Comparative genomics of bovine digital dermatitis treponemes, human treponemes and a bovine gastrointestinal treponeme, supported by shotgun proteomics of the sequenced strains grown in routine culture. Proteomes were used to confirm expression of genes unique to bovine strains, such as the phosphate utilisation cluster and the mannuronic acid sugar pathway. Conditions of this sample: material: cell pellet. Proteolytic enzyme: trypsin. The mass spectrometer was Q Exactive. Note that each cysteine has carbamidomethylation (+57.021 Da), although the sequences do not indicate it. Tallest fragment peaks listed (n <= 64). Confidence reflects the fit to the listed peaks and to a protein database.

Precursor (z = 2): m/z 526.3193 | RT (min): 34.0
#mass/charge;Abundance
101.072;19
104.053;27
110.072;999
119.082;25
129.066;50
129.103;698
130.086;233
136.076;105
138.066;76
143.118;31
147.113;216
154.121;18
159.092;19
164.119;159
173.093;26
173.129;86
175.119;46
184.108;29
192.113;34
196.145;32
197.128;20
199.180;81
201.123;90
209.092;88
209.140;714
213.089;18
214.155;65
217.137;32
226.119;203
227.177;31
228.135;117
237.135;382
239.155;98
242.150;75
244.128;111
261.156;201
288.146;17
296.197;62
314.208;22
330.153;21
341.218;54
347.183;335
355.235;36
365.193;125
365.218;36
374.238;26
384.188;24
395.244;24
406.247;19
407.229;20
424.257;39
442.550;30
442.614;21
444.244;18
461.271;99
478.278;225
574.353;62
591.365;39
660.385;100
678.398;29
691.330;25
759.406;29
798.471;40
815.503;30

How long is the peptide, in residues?
Length: 9 residues.

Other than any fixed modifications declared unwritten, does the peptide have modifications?
No, none to report.

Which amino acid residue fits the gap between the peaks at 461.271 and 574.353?
Between the peaks lies a gap of 113.082, matching leucine or isoleucine (L/I), for which the residue mass is 113.084.

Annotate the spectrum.
immonium Q (101.072) | immonium H (110.072) | y1-H2O (129.103) | y1-NH3 (130.086) | y1 (147.113) | int. LS-CO (173.129) | int. IL-CO (199.180) | int. LS (201.123) | a2 (209.140) | int. QI-CO (214.155) | int. IL (227.177) | int. VQ (228.135) | b2 (237.135) | int. QI (242.150) | y2-NH3 (244.128) | y2 (261.156) | int. ILS-H2O (296.197) | int. ILS (314.208) | int. VQI (341.218) | b3-H2O (347.183) | int. QIL (355.235) | b3 (365.193) | y3 (374.238) | y4-NH3 (444.244) | y4 (461.271) | b4 (478.278) | y5 (574.353) | b5 (591.365) | b6-H2O (660.385) | b6 (678.398) | y7-NH3 (798.471) | y7 (815.503)

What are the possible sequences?
1. HVQILSLNK	99%